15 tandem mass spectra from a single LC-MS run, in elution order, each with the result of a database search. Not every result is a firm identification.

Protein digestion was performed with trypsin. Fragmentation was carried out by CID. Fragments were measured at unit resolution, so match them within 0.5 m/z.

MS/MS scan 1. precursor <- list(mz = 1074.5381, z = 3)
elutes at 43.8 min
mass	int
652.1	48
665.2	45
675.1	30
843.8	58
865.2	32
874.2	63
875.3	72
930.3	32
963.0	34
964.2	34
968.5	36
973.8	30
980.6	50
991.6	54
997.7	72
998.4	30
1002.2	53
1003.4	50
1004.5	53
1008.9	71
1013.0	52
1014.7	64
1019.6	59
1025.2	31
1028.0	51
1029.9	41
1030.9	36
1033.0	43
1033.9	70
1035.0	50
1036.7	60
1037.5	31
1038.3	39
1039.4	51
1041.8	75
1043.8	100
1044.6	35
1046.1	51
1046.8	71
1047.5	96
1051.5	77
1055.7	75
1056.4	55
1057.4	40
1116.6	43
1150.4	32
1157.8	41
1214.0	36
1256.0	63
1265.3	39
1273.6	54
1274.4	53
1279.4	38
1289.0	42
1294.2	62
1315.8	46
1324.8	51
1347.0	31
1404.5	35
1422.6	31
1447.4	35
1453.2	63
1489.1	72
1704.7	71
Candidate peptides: none found

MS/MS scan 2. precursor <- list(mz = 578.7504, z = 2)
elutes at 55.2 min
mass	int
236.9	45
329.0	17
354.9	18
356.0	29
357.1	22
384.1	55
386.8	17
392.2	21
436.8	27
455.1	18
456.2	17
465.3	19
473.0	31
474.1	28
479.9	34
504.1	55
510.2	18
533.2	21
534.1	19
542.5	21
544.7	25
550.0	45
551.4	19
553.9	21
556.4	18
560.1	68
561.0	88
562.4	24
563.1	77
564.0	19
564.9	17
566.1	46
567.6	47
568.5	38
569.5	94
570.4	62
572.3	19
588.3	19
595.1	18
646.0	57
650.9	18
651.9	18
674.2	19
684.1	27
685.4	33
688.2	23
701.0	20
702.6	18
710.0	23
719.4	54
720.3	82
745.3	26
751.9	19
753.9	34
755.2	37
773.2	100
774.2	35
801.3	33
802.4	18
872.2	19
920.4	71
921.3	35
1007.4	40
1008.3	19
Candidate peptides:
  AGAEGSSNVFSM (0.99)
Theoretical neutral mass: 1155.4866 Da
Mass error: -0.3 ppm
Specificity: one end was not made by the enzyme
Peak annotations: 236.9 (y(2)), 384.1 (y(3)), 684.1 (y(6)), 329.0 (b(4)), 473.0 (b(6)), 560.1 (b(7)), 674.2 (b(8)), 773.2 (b(9)), 920.4 (b(10)), 1007.4 (b(11)), 455.1 (b(6)-H2O), 569.5 (prec-H2O++), 774.2 (b(9) 13C), 921.3 (b(10) 13C), 1008.3 (b(11) 13C)

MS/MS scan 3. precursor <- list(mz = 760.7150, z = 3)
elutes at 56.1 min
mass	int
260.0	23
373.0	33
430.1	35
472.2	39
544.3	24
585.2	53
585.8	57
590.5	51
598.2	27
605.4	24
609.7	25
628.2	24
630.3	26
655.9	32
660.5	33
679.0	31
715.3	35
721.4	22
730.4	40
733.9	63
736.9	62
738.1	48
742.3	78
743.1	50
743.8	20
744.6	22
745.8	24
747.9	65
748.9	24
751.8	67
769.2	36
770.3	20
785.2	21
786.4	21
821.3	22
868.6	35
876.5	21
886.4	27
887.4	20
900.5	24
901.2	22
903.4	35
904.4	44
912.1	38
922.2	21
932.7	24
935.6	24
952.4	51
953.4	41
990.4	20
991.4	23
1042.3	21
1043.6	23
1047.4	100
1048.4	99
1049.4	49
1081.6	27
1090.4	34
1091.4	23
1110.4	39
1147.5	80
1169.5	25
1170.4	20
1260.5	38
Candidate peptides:
  EVVESPQPPFPGETPQSGLQR via the M+1 peak (0.75)
Peak annotations: 785.2 (y(7)), 886.4 (y(8)), 1169.5 (y(11)), 585.2 (y(11)++), 868.6 (y(16)++), 912.1 (y(17)++), 544.3 (b(5)), 769.2 (b(7)), 1110.4 (b(10)), 747.9 (b(14)++), 904.4 (b(17)++), 932.7 (b(18)++), 770.3 (b(7) 13C), 1170.4 (y(11) 13C)

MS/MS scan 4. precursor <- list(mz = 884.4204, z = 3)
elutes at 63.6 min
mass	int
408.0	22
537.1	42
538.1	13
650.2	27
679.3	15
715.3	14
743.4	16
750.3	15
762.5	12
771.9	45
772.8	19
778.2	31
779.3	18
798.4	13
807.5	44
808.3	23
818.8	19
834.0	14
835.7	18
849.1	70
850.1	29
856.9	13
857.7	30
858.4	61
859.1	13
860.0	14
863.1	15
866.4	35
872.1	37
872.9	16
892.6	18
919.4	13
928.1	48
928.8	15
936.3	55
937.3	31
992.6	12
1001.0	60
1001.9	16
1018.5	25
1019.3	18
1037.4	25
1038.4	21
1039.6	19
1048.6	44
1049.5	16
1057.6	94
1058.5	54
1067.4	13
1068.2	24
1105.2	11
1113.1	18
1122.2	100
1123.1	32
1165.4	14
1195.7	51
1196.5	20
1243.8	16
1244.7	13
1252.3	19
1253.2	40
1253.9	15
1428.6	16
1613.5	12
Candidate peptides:
  ELEEISERLEEAGGATSAQIEM(ox)NK via the M+1 peak (0.90)
Theoretical neutral mass: 2649.2440 Da
Peak annotations: 408.0 (y(3)), 537.1 (y(4)), 650.2 (y(5)), 778.2 (y(6)), 936.3 (y(8)), 1037.4 (y(9)), 1165.4 (y(11)), 679.3 (b(11)++), 1428.6 (b(12)), 715.3 (b(12)++), 743.4 (b(13)++), 771.9 (b(14)++), 1613.5 (b(15)), 807.5 (b(15)++), 858.4 (b(16)++), 1001.0 (b(19)++), 1057.6 (b(20)++), 1122.2 (b(21)++), 1195.7 (b(22)++), 798.4 (b(15)-H2O++), 892.6 (b(17)-H2O++), 928.1 (b(18)-H2O++), 1048.6 (b(20)-H2O++), 1113.1 (b(21)-H2O++), 538.1 (y(4) 13C), 779.3 (y(6) 13C), 937.3 (y(8) 13C), 1038.4 (y(9) 13C)

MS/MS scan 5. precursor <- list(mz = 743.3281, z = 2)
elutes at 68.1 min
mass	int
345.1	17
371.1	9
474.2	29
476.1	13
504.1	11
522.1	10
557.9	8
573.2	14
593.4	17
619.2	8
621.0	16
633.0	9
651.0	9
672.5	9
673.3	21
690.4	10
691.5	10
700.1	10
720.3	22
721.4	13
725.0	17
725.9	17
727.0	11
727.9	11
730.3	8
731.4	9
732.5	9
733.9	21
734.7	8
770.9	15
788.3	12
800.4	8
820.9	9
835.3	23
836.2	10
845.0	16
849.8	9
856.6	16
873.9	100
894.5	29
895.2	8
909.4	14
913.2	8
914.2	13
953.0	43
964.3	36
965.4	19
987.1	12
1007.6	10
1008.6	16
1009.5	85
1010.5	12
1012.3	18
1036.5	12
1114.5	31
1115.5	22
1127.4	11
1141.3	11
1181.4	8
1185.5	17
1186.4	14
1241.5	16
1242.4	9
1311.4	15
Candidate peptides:
  DQ(deam)GGYEDFVEGLR (0.95)
Theoretical neutral mass: 1484.6420 Da
Mass error: -0.2 ppm
Peak annotations: 345.1 (y(3)), 474.2 (y(4)), 573.2 (y(5)), 720.3 (y(6)), 835.3 (y(7)), 964.3 (y(8)), 1127.4 (y(9)), 1241.5 (y(11)), 522.1 (b(5)), 651.0 (b(6)), 913.2 (b(8)), 1012.3 (b(9)), 1141.3 (b(10)), 1311.4 (b(12)), 504.1 (b(5)-H2O), 895.2 (b(8)-H2O), 721.4 (y(6) 13C), 836.2 (y(7) 13C), 965.4 (y(8) 13C), 1242.4 (y(11) 13C)

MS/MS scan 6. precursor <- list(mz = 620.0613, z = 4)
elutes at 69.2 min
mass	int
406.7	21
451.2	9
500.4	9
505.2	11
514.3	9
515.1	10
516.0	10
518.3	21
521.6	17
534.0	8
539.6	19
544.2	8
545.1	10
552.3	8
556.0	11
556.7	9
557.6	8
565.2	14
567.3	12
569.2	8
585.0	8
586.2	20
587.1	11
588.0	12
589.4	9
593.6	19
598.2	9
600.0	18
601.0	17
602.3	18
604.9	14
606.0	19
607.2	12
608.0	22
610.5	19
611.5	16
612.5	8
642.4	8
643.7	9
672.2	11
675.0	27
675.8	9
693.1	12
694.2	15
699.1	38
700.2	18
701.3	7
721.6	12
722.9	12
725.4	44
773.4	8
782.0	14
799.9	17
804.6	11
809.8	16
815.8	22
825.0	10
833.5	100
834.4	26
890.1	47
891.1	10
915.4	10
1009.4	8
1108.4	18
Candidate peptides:
  REWNILCITDVVYNHTATNSK (0.90)
Theoretical neutral mass: 2476.2169 Da
Mass error: -0.3 ppm
Peak annotations: 675.0 (y(12)++), 725.4 (y(13)++), 782.0 (y(14)++), 833.5 (y(15)++), 890.1 (y(16)++), 586.2 (b(4)), 699.1 (b(5)), 406.7 (b(6)++), 915.4 (b(7)), 515.1 (b(8)++), 700.2 (b(5) 13C)

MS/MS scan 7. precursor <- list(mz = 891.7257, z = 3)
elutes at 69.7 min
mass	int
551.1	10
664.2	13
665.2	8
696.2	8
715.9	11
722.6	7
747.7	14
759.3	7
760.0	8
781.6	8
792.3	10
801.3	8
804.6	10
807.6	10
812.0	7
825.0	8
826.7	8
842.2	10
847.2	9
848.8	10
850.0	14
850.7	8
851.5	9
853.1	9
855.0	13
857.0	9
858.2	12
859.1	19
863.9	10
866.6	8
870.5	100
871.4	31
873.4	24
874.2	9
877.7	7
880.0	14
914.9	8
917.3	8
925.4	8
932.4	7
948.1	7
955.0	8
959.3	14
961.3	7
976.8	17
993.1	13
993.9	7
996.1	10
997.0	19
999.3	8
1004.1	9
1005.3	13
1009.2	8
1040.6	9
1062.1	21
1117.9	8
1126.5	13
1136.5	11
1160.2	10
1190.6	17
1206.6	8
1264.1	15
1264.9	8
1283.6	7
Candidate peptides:
  RAGAEGSS(ph)NVFSM(ox)FDQTQIQEFK (0.40)
  RAGAEGS(ph)SNVFSM(ox)FDQTQIQEFK (0.40)
  RAGAEGSSNVFS(ph)M(ox)FDQTQIQEFK (0.05)
The peaks do not settle the modification site.
Peak annotations for the first candidate: 551.1 (y(4)), 664.2 (y(5)), 792.3 (y(6)), 1136.5 (y(9)), 1283.6 (y(10)), 715.9 (y(11)++), 759.3 (y(12)++), 1009.2 (b(10)), 826.7 (b(15)++), 1005.3 (b(18)++), 1062.1 (b(19)++), 1190.6 (b(21)++), 1264.1 (b(22)++), 932.4 (b(17)-H2O++), 859.1 (prec-H3PO4+++)

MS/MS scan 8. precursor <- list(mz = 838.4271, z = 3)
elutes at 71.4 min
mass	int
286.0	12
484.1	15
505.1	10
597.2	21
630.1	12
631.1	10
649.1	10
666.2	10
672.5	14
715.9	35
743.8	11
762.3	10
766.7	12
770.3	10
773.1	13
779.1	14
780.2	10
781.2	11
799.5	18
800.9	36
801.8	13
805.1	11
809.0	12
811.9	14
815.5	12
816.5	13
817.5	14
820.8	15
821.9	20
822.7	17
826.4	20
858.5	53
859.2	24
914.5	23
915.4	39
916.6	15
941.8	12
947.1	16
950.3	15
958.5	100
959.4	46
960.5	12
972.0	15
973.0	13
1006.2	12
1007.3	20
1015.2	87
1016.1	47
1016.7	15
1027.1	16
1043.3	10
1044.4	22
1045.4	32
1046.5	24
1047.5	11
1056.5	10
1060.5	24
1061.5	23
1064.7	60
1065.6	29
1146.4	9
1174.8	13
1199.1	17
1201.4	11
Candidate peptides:
  IGDVVLSIDGISAQGM(ox)THLEAQNK via the M+1 peak (0.90)
Theoretical neutral mass: 2511.2639 Da
Peak annotations: 672.5 (y(12)++), 715.9 (y(13)++), 800.9 (y(15)++), 858.5 (y(16)++), 915.4 (y(17)++), 958.5 (y(18)++), 1015.2 (y(19)++), 1064.7 (y(20)++), 286.0 (b(3)), 484.1 (b(5)), 597.2 (b(6)), 1027.1 (b(20)++), 1174.8 (b(23)-H2O++)

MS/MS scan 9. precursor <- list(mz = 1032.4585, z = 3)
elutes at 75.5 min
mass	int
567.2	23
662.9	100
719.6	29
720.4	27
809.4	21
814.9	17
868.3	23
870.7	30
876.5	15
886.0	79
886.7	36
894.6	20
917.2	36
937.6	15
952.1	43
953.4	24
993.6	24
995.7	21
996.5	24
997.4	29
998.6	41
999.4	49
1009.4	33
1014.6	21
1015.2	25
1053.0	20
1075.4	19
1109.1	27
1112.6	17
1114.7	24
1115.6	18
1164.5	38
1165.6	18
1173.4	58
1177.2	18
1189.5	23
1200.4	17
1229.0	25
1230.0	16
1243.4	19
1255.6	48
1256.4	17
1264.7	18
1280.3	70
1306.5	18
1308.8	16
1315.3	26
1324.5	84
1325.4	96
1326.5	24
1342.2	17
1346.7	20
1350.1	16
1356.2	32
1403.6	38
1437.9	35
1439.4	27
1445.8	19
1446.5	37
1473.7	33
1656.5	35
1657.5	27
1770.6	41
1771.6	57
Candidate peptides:
  AAFFVTLDEDSHC(cam)YN(deam)PDDETSLSLYGK (0.65)
  AAFFVTLDEDSHC(cam)YNPDDETSLSLYGK via the M+1 peak (0.30)
The extra dalton could be deamidation or an isotope peak.
Peak annotations for the first candidate: 567.2 (y(5)), 868.3 (y(8)), 997.4 (y(9)), 1112.6 (y(10)), 1324.5 (y(12)), 1439.4 (y(13)), 1173.4 (y(20)++), 1280.3 (y(22)++), 1403.6 (y(24)++), 1656.5 (b(14)), 1771.6 (b(15)), 886.7 (b(15)++), 1114.7 (b(19)++), 1264.7 (b(22)++), 1308.8 (b(23)++), 1446.5 (b(25)++), 1306.5 (y(12)-H2O), 1356.2 (b(24)-H2O++), 662.9 (y(12)++ or y(17)+++), 1657.5 (b(14) 13C)

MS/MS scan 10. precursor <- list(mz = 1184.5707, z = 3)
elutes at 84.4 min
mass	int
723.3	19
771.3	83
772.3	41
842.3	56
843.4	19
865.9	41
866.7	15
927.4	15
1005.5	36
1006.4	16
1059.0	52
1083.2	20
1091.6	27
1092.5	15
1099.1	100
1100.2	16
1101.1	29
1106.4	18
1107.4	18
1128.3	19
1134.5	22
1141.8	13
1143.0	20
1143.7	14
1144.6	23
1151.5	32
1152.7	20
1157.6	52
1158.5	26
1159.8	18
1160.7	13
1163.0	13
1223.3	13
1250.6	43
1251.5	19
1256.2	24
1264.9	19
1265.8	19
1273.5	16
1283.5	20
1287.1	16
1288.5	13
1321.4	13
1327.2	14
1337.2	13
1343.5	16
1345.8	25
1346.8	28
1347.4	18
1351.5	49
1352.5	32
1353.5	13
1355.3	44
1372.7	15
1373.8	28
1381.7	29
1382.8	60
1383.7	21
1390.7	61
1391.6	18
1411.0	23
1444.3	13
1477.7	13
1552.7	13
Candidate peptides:
  M(ox)FIIDKVDGDVC(cam)SLNEFSITGSTYAPEGEVLK via the M+1 peak (0.60)
Peak annotations: 771.3 (y(7)), 842.3 (y(8)), 1005.5 (y(9)), 1106.4 (y(10)), 1250.6 (y(12)), 1351.5 (y(13)), 1287.1 (y(24)++), 1223.3 (b(22)++), 1273.5 (b(23)++), 1355.3 (b(24)++), 1390.7 (b(25)++), 1091.6 (b(19)-H2O++), 1151.5 (y(21)++ or b(20)++), 772.3 (y(7) 13C), 843.4 (y(8) 13C), 1006.4 (y(9) 13C), 1251.5 (y(12) 13C), 1352.5 (y(13) 13C)

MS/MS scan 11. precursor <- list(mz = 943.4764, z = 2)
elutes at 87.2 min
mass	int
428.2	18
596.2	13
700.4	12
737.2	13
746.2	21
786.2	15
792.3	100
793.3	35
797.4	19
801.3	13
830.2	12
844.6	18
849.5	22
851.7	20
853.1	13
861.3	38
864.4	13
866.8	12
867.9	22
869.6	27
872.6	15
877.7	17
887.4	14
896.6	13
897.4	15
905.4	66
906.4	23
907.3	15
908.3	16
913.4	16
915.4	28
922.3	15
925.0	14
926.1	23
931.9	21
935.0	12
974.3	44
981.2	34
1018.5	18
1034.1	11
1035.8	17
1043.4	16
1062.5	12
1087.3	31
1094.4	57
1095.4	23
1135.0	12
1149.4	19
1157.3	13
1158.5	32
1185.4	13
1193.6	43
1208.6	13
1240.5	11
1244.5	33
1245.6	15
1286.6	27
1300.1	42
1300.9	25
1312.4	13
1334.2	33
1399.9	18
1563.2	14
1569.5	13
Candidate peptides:
  LAM(ox)Q(deam)EFMILPVGASSFK (0.35)
  LAMQ(deam)EFM(ox)ILPVGASSFK (0.25)
The peaks do not settle the modification site.
Peak annotations for the first candidate: 596.2 (y(6)), 792.3 (y(8)), 905.4 (y(9)), 1018.5 (y(10)), 1149.4 (y(11)), 737.2 (b(6)), 981.2 (b(8)), 1094.4 (b(9)), 793.3 (y(8) 13C), 906.4 (y(9) 13C), 1095.4 (b(9) 13C)

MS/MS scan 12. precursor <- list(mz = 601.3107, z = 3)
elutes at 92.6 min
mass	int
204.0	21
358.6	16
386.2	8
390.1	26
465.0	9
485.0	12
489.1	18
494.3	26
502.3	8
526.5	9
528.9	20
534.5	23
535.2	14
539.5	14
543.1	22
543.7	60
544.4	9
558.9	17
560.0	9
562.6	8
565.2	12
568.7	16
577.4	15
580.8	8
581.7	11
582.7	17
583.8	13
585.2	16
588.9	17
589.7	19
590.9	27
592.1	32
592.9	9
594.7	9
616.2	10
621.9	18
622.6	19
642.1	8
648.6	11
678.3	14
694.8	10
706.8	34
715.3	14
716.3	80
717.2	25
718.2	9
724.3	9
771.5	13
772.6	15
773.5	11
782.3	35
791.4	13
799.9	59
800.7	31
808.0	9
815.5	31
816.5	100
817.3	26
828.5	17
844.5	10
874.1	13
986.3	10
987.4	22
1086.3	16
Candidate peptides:
  GLSDGEWQ(deam)LVLNVWGK (0.60)
Peak annotations: 204.0 (y(2)), 390.1 (y(3)), 489.1 (y(4)), 716.3 (y(6)), 358.6 (y(6)++), 815.5 (y(7)), 465.0 (y(8)++), 715.3 (y(12)++), 816.5 (y(14)++), 987.4 (b(9)), 494.3 (b(9)++), 543.7 (b(10)++), 706.8 (b(13)++), 799.9 (b(14)++), 828.5 (b(15)++), 585.2 (y(5)-H2O), 717.2 (y(6) 13C)

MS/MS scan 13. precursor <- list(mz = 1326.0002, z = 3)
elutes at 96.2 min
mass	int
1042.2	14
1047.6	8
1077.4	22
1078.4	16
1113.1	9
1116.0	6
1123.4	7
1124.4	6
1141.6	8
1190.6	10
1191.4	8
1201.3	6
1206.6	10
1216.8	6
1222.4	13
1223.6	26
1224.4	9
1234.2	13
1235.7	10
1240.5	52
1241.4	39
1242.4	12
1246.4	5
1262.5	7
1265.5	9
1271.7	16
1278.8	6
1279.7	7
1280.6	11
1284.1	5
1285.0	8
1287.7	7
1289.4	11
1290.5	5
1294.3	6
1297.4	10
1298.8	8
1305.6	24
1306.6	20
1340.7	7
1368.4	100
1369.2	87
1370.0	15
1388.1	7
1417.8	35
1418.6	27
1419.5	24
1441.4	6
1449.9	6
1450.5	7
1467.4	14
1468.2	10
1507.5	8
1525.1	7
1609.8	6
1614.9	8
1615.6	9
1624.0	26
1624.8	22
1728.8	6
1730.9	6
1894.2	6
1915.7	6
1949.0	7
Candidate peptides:
  NAVGSVSNPSEVVGPITC(cam)IDSYGGPVIDLPLEYTEVVK via the M+1 peak (0.80)
Peak annotations: 1077.4 (y(9)), 1190.6 (y(10)), 1305.6 (y(11)), 1418.6 (y(12)), 1614.9 (y(14)), 1728.8 (y(16)), 1047.6 (y(19)++), 1368.4 (y(25)++), 1417.8 (y(26)++), 1467.4 (y(27)++), 1624.0 (y(30)++), 1141.6 (b(12)), 1240.5 (b(13)), 1297.4 (b(14)), 1507.5 (b(16)), 1123.4 (b(12)-H2O), 1222.4 (b(13)-H2O), 1223.6 (b(13)-NH3), 1280.6 (b(14)-NH3), 1042.2 (b(11) or b(21)++), 1078.4 (y(9) 13C), 1191.4 (y(10) 13C), 1224.4 (b(13)-NH3 13C), 1241.4 (b(13) 13C), 1306.6 (y(11) 13C), 1419.5 (y(12) 13C)

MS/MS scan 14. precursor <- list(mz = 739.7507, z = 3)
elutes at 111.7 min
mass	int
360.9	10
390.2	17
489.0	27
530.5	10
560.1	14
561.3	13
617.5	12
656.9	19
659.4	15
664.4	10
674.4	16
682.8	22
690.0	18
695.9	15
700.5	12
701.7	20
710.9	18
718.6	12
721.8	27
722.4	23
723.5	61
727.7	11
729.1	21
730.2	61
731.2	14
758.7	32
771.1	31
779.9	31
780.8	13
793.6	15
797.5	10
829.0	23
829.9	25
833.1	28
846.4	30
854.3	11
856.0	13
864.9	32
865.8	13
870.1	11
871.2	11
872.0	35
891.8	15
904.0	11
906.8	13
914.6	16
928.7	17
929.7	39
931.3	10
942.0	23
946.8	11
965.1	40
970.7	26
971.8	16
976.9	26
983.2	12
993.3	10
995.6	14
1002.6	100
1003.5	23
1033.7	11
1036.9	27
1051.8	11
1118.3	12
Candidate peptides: unidentified

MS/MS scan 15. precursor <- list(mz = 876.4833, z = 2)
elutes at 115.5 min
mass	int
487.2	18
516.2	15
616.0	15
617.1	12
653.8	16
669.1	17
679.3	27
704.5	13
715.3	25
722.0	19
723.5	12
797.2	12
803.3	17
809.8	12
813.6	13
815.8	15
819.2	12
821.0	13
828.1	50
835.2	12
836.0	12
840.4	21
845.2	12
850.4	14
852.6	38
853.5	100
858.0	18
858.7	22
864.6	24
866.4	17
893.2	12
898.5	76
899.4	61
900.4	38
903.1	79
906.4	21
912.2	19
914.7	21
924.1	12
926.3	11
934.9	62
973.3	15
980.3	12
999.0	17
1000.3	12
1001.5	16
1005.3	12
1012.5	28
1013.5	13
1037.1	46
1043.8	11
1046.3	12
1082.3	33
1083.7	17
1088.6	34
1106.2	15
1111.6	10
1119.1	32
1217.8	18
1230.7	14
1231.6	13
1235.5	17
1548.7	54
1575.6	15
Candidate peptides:
  GTSFEFALAIVEALVGK (0.99)
Theoretical neutral mass: 1750.9505 Da
Mass error: +0.9 ppm
Specificity: one end was not made by the enzyme
Peak annotations: 487.2 (y(5)), 715.3 (y(7)), 899.4 (y(9)), 1012.5 (y(10)), 1230.7 (y(12)), 616.0 (y(12)++), 669.1 (b(6)), 1548.7 (b(15)), 835.2 (b(8)-H2O), 906.4 (b(9)-H2O), 900.4 (y(9) 13C), 1013.5 (y(10) 13C), 1231.6 (y(12) 13C)